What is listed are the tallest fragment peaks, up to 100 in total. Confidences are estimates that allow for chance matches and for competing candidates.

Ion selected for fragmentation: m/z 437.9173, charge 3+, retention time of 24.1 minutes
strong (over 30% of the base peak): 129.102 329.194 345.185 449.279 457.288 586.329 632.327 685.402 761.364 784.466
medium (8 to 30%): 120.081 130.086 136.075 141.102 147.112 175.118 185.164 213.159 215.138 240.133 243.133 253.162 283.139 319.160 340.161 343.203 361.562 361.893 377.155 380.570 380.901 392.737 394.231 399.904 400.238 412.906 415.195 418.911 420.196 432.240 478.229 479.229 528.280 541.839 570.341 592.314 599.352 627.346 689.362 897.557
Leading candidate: DGK(+114.04)IVVEKPGR - very strong, 99%
Modifications: a diglycine remnant of ubiquitin on K3
Calculated mass: 1310.7306 Da
Mass error: -0.4 ppm
Bond coverage: 8 of 10
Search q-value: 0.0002
Source protein: Titin (Ttn, A2ASS6)
Species: Mus musculus
Precursor neutral mass: 1310.730 Da
Interpreted peaks:
  175.118 y1
  185.164 int IV-CO
  213.159 int IV
  329.194 y3
  343.203 y6++
  380.570 y9+++
  380.901 y9+++ isotope
  392.737 y7++
  415.195 b3
  432.240 parent-NH3+++
  449.279 y8++
  457.288 y4
  528.280 b4
  570.341 y9++
  586.329 y5
  599.352 a5
  627.346 b5
  685.402 y6
  784.466 y7
  897.557 y8

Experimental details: The sample analysed here came from Mus musculus. Tibialis anterior muscles pooled per group (3-6 mice), proteins extracted and trypsin digested, diGly (K-ε-GG) peptides enriched with the PTMScan Ubiquitin Remnant Motif kit, LC-MS/MS on Orbitrap Fusion Lumos. Peptides were generated by digestion with trypsin. Instrument = Orbitrap Fusion Lumos; fragmentation = HCD.